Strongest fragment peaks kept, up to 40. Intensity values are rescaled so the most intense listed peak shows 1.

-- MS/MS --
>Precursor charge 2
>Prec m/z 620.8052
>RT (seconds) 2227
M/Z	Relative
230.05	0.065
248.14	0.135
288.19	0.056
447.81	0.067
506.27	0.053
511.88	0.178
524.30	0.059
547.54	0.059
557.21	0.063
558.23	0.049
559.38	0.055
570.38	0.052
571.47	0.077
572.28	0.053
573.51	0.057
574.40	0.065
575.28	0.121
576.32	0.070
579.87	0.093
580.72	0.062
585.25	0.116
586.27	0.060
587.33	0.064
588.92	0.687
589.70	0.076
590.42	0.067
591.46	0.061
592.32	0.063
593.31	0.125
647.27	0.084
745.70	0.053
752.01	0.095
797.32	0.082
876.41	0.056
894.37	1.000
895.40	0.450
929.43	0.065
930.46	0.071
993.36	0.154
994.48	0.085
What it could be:
1. M[Oxidation]AKPWSFETK [confident]
Monoisotopic mass: 1239.5958 Da; Matched intensity: 50%; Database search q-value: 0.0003; From protein: Phosphotransferase (TCDM_04644, V5BQ43); Protein positions: 336-345; Neutral mass: 1239.596 Da; Residues the ladder does not order: M1-A2, W5-S6, F7-E8, T9-K10
Assignments:
894.37: y7
895.40: y7 13C
511.88: y8^2
993.36: b8
248.14: y2
593.31: y5-H2O
994.48: b8 13C
797.32: y6
447.81: y7^2
230.05: y2-H2O
524.30: y4
876.41: y7-H2O
506.27: y4-H2O

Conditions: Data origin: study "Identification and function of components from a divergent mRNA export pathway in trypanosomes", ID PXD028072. This sample is of Trypanosoma cruzi Dm28c origin. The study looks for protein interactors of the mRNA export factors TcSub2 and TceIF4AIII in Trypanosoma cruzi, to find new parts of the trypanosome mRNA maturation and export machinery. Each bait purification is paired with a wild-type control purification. Conditions of this sample: strain: Dm28c; genotype: wild type. Enzyme used for proteolysis: trypsin. Source instrument: LTQ Orbitrap XL ETD. The fragment scans are low resolution (about ±0.5 m/z).